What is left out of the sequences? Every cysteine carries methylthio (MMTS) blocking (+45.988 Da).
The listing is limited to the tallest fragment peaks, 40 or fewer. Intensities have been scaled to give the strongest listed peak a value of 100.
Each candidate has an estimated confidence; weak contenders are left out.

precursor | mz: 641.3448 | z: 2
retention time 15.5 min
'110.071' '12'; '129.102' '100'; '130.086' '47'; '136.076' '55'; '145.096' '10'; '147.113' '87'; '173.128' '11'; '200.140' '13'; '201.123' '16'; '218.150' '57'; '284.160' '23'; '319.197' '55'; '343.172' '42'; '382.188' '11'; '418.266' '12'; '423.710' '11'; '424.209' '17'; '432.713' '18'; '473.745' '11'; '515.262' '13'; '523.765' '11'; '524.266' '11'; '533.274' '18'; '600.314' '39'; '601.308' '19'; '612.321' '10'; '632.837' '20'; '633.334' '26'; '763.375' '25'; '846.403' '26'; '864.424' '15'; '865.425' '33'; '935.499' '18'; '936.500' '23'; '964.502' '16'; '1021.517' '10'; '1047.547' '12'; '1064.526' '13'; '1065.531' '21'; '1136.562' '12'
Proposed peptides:
  RADTGVYTVTAK - almost certain, 99%
PTMs: none | Calculated mass: 1280.6725 Da | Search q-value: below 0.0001 | Species: Diaphorina citri
Ions assigned:
y1-18: 129.102
y1: 147.113
y2: 218.150
y3: 319.197
imm Y: 136.076
y1-17: 130.086
b3: 343.172
b6: 600.314
b8-18: 846.403
prec-17(2+) iso1: 633.334
b7: 763.375
prec-17(2+): 632.837
b8(2+): 432.713
y2-17: 201.123
b8: 864.424
y2-18: 200.140
b10: 1064.526
y4: 418.266
b10-18(2+) iso1: 524.266
b10-18(2+): 523.765
b8-18(2+): 423.710
b7(2+): 382.188

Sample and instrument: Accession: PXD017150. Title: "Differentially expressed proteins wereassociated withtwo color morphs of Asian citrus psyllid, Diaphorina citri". Taxon: Diaphorina citri. Enzyme used for proteolysis: trypsin. Data acquired on Q Exactive.